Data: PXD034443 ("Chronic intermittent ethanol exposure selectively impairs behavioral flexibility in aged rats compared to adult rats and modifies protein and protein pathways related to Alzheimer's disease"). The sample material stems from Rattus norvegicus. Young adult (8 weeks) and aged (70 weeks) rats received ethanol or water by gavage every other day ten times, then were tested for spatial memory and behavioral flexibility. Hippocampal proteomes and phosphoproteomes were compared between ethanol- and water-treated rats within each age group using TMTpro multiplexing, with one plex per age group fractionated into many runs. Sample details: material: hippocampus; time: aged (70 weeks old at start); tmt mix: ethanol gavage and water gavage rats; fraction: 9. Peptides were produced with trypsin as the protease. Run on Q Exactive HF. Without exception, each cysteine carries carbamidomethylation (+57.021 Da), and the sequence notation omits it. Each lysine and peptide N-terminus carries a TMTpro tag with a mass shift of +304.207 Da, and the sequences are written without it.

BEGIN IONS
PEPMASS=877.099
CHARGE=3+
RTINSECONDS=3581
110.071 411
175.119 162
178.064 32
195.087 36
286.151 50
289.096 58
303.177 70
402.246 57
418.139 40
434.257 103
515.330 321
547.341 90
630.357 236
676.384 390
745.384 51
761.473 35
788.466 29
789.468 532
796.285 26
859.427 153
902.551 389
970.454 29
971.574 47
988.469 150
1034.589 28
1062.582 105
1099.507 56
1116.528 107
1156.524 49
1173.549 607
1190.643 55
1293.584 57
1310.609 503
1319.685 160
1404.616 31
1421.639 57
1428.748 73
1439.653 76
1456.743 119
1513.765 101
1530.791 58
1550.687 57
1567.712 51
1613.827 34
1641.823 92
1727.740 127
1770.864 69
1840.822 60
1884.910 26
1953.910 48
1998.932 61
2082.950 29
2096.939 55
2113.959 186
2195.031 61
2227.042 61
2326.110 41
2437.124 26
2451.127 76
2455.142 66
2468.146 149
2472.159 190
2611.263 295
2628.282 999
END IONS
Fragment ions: 110.07 Imm-H; 175.12 y1; 195.09 internal HG; 286.15 y2-17; 289.10 internal CQ; 303.18 y2; 402.25 y3; 418.14 internal CQE; 434.26 b1; 515.33 y4; 547.34 b2; 630.36 y5; 676.38 b3; 745.38 y6; 761.47 a4; 789.47 b4; 859.43 y7; 902.55 b5; 970.45 y8-18; 988.47 y8; 1034.59 a6; 1062.58 b6; 1099.51 y9-17; 1116.53 y9; 1156.52 y10-17; 1173.55 y10; 1190.64 b7; 1293.58 y11-17; 1310.61 y11; 1319.69 b8; 1421.64 y12-18; 1428.75 a9; 1439.65 y12; 1456.74 b9; 1513.77 b10; 1550.69 y13-17; 1567.71 y13; 1613.83 a11; 1641.82 b11; 1727.74 y14; 1770.86 b12; 1840.82 y15; 1884.91 b13; 1953.91 y16; 2082.95 y17; 2096.94 b15-18
Putative peptide: EIELLCQEHGQENDDLVQR, secure, 99%
Modified residues: only the fixed ones
Bond coverage: 18 of 18
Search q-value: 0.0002
Stretches of unproven order: none